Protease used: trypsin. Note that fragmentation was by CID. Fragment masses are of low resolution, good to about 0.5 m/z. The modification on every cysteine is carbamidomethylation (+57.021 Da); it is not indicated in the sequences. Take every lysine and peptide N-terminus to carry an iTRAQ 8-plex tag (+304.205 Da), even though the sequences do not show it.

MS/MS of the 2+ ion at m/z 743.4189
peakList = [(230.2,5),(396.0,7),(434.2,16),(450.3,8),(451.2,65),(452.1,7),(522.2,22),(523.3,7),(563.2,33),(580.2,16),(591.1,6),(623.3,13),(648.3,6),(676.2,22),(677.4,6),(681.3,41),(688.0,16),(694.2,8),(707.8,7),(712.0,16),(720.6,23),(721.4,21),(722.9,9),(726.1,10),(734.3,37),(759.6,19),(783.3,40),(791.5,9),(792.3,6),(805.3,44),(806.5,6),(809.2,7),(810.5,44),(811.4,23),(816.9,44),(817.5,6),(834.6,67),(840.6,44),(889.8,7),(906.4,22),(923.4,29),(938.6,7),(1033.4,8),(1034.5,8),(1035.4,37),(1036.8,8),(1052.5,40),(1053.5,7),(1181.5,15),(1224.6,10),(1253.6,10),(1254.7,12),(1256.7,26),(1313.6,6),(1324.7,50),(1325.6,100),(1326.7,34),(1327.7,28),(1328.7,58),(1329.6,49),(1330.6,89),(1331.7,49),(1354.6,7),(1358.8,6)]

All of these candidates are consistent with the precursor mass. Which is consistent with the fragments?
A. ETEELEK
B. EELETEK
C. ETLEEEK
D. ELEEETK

EELETEK, labeled B.

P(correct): 0.99
Labelled peaks: 451.2 = y1, 805.3 = b4, 810.5 = y4, 681.3 = y3, 1052.5 = y6, 1035.4 = b6, 734.3 = parent-H2O 2+, 563.2 = b2, 923.4 = y5, 811.4 = y4 isotope, 906.4 = b5, 676.2 = b3, 434.2 = b1, 580.2 = y2, 1053.5 = y6 isotope, 452.1 = y1 isotope, 648.3 = a3, 677.4 = b3 isotope, 806.5 = b4 isotope